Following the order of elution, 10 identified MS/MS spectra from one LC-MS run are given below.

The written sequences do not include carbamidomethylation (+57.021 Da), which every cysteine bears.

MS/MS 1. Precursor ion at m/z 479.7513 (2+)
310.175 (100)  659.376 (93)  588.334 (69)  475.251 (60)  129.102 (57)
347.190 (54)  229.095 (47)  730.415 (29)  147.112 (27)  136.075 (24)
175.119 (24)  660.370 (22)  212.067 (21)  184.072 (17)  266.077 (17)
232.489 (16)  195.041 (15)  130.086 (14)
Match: NNAALQAEK
Match confidence: near certain
Elemental formula: C39H67N13O15 | Precursor mass error: +0.1 ppm | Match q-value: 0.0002 | Protein: Protein Daple (CCDC88C, Q9P219) | Protein's organism: Homo sapiens | Measured neutral mass: 957.488 Da
Peak labels: {"129.102": "y1-18", "130.086": "y1-17", "147.112": "y1", "212.067": "b2-17", "229.095": "b2", "347.190": "y3", "475.251": "y4", "588.334": "y5", "659.376": "y6", "730.415": "y7"}

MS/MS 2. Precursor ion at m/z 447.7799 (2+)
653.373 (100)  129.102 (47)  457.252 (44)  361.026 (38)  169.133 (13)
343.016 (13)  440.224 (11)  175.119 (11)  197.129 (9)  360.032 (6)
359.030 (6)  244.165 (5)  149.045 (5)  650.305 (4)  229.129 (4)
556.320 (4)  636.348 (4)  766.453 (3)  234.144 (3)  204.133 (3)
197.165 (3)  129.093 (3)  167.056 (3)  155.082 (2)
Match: KIPVPANR
Match confidence: near certain
Elemental formula: C40H71N13O10 | Precursor mass error: +0.6 ppm | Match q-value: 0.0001 | Protein: RNA-binding protein PNO1 (PNO1, Q9NRX1) | Protein's organism: Homo sapiens | Measured neutral mass: 893.545 Da
Peak labels: {"169.133": "internal-PV-28", "175.119": "y1", "197.129": "internal-PV", "229.129": "y4^2", "440.224": "y4-17", "457.252": "y4", "556.320": "y5", "636.348": "y6-17", "653.373": "y6", "766.453": "y7"}

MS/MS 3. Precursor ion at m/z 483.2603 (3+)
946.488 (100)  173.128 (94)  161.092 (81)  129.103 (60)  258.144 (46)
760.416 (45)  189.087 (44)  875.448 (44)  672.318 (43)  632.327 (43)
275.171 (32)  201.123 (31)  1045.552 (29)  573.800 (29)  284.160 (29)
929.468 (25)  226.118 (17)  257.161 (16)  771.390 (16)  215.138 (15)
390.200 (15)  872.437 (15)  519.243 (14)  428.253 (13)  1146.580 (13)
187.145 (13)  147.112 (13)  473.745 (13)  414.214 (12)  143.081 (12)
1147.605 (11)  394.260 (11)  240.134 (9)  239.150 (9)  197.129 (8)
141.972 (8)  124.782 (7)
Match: TSLTVADKIEDQK
Match confidence: near certain
Elemental formula: C61H106N16O24 | Precursor mass error: +1.7 ppm | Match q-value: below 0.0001 | Protein: Kinesin-like protein KIF11 (KIF11, P52732) | Protein's organism: Homo sapiens | Measured neutral mass: 1446.759 Da
Peak labels: {"129.103": "y1-18", "147.112": "y1", "161.092": "a2", "173.128": "internal-SL-28", "187.145": "internal-LT-28", "189.087": "b2", "197.129": "internal-LT-18", "201.123": "internal-SL", "215.138": "internal-LT", "257.161": "y2-18", "258.144": "y2-17", "275.171": "y2", "284.160": "b3-18", "390.200": "y3", "428.253": "internal-ADKI", "473.745": "y8^2", "519.243": "y4", "573.800": "y10^2", "632.327": "y5", "760.416": "y6", "875.448": "y7", "929.468": "y8-17", "946.488": "y8", "1045.552": "y9", "1146.580": "y10"}

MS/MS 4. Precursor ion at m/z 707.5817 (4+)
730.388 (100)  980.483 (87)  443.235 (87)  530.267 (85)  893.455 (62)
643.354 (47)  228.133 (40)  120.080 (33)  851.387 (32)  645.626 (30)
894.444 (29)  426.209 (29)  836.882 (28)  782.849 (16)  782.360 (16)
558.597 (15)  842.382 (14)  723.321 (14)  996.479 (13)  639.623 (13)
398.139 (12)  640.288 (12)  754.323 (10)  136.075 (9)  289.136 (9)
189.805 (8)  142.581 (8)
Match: LNLSHSETNVHDESHFSYSLSPGNR
Match confidence: very likely
Elemental formula: C120H179N37O43 | Precursor mass error: +0.7 ppm | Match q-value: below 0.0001 | Protein: Inactive tyrosine-protein kinase PRAG1 (PRAG1, Q86YV5) | Protein's organism: Homo sapiens | Measured neutral mass: 2826.298 Da
Peak labels: {"120.080": "immonium F", "136.075": "immonium Y", "228.133": "b2", "426.209": "y4-17", "443.235": "y4", "530.267": "y5", "643.354": "y6", "645.626": "b17^3", "730.388": "y7", "782.360": "b14^2", "842.382": "b15-17^2", "893.455": "y8", "980.483": "y9", "996.479": "b9"}

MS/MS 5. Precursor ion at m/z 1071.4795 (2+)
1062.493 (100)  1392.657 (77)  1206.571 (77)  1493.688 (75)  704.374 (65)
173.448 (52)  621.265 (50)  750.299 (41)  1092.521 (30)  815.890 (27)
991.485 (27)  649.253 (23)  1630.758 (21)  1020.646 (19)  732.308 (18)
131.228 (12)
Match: SSSSYHTWNTGTEGPFVER
Match confidence: very likely
Elemental formula: C93H132N26O33 | Precursor mass error: -0.3 ppm | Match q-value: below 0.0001 | Protein: Gem-associated protein 5 (GEMIN5, Q8TEQ6) | Protein's organism: Homo sapiens | Measured neutral mass: 2140.944 Da
Peak labels: {"621.265": "a6", "649.253": "b6", "704.374": "y6", "732.308": "b7-18", "750.299": "b7", "815.890": "y14^2", "991.485": "y9", "1062.493": "prec-18^2", "1092.521": "y10", "1206.571": "y11", "1392.657": "y12", "1493.688": "y13", "1630.758": "y14"}

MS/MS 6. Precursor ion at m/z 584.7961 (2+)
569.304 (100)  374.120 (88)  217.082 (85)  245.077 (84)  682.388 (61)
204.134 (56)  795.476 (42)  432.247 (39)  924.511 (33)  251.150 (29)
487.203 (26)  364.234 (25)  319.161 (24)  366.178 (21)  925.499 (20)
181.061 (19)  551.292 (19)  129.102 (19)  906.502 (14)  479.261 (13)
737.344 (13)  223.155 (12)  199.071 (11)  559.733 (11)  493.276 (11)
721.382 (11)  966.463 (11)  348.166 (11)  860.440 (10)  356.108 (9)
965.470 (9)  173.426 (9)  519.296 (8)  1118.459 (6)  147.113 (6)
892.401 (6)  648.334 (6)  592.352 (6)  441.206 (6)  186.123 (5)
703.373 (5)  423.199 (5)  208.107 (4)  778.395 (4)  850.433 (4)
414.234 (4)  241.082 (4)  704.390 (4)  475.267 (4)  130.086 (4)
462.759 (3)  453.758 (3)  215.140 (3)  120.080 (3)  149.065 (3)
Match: DEELIHLDGK
Match confidence: near certain
Elemental formula: C50H81N13O19 | Precursor mass error: +0.4 ppm | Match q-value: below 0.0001 | Protein: Extracellular matrix organizing protein FRAS1 (FRAS1, Q86XX4) | Protein's organism: Homo sapiens | Measured neutral mass: 1167.578 Da
Peak labels: {"129.102": "y1-18", "130.086": "y1-17", "147.113": "y1", "186.123": "y2-18", "204.134": "y2", "217.082": "a2", "223.155": "internal-IH-28", "245.077": "b2", "251.150": "internal-IH", "319.161": "y3", "356.108": "b3-18", "364.234": "internal-LIH", "366.178": "internal-HLD", "374.120": "b3", "414.234": "y4-18", "423.199": "internal-HLDG", "432.247": "y4", "453.758": "y8-18^2", "462.759": "y8^2", "479.261": "internal-IHLD", "487.203": "b4", "493.276": "internal-ELIH", "551.292": "y5-18", "569.304": "y5", "682.388": "y6", "737.344": "b6", "795.476": "y7", "850.433": "b7", "906.502": "y8-18", "924.511": "y8"}

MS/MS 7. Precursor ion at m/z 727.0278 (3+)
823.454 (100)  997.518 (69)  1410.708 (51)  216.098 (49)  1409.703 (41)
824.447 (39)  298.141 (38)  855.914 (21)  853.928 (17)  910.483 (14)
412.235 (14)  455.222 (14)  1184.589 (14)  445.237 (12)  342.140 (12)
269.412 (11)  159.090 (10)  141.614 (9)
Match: NTSGLPAEPESVSSPPTLHMK
Match confidence: very likely
Elemental formula: C93H151N25O33S | Precursor mass error: -0.5 ppm | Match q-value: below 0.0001 | Protein: MAX gene-associated protein (MGA, Q8IWI9) | Protein's organism: Homo sapiens | Measured neutral mass: 2178.062 Da
Peak labels: {"216.098": "b2", "298.141": "internal-PAE", "342.140": "b4-18", "412.235": "y7^2", "455.222": "b5-18", "823.454": "y7", "853.928": "y16^2", "910.483": "y8", "997.518": "y9", "1409.703": "y13", "1410.708": "y13 13C"}

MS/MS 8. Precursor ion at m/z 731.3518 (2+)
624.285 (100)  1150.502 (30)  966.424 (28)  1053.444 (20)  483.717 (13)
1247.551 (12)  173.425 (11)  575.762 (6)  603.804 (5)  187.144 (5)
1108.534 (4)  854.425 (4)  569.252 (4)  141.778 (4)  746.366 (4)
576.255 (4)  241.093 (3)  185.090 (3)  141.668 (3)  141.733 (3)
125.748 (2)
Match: TLPPSPNWYCAR
Match confidence: very likely
Elemental formula: C66H96N18O18S | Precursor mass error: +1.4 ppm | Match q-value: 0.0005 | Protein: Gem-associated protein 5 (GEMIN5, Q8TEQ6) | Protein's organism: Homo sapiens | Measured neutral mass: 1460.689 Da
Peak labels: {"185.090": "internal-PS", "187.144": "a2", "483.717": "y7^2", "569.252": "y4", "575.762": "y9^2", "624.285": "y10^2", "966.424": "y7", "1053.444": "y8", "1150.502": "y9", "1247.551": "y10"}

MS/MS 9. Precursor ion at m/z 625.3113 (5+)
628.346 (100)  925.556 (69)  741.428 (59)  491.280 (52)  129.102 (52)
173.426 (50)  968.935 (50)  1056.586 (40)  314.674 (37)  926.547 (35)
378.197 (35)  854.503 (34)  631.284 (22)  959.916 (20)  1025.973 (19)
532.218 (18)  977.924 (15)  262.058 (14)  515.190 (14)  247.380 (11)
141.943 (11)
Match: KCNEVKDDDLFHSYTTIMALIHLGSSK
Match confidence: very likely
Elemental formula: C136H216N36O44S2 | Precursor mass error: -0.4 ppm | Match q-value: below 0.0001 | Protein: F-box only protein 22 (FBXO22, Q8NEZ5) | Protein's organism: Homo sapiens | Measured neutral mass: 3121.520 Da
Peak labels: {"129.102": "y1-18", "314.674": "y6^2", "378.197": "y4", "491.280": "y5", "515.190": "b4-17", "532.218": "b4", "628.346": "y6", "631.284": "b5", "741.428": "y7", "854.503": "y8", "925.556": "y9", "968.935": "b16-17^2", "1056.586": "y10"}

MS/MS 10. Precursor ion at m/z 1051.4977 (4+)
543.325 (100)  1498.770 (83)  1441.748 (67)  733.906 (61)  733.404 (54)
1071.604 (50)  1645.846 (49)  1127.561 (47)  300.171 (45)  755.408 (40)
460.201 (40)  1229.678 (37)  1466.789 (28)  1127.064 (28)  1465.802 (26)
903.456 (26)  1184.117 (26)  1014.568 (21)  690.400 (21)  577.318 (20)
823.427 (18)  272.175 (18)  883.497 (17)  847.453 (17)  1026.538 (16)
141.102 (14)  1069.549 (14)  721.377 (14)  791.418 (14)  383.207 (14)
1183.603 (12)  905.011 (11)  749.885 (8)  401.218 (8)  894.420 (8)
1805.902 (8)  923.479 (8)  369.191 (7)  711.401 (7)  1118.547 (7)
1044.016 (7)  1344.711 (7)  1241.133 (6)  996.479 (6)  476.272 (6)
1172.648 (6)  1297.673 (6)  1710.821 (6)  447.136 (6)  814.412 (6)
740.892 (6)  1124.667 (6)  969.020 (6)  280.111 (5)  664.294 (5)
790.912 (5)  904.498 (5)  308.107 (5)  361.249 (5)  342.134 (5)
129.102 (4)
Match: LWTLSANDMEDDSMDLIDSDELLDPEDLKKPDPASLR
Match confidence: very likely
Elemental formula: C179H284N44O68S2 | Precursor mass error: +1.4 ppm | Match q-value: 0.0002 | Protein: Anamorsin (CIAPIN1, Q6FI81) | Protein's organism: Homo sapiens | Measured neutral mass: 4201.962 Da
Peak labels: {"272.175": "a2", "300.171": "b2", "383.207": "b3-18", "401.218": "b3", "447.136": "internal-EDDS", "543.325": "y5", "711.401": "internal-PEDLKK", "733.404": "y13^2", "733.906": "y13^2 13C", "755.408": "y7", "790.912": "y14^2", "847.453": "y15^2", "883.497": "y8", "1069.549": "y19^2", "1118.547": "y20-17^2", "1124.667": "y10", "1127.064": "y20^2", "1127.561": "y20^2 13C", "1183.603": "y21^2", "1297.673": "y23^2", "1465.802": "y13"}

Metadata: The biological material was derived from Homo sapiens. The sample: strain: HepG2; material: cell lysate; extract: anti-Flag pull-down; time: 24 h after adenovirus. Proteolysis: trypsin. The fragmentation method was HCD, and the measurements were made on Orbitrap Fusion.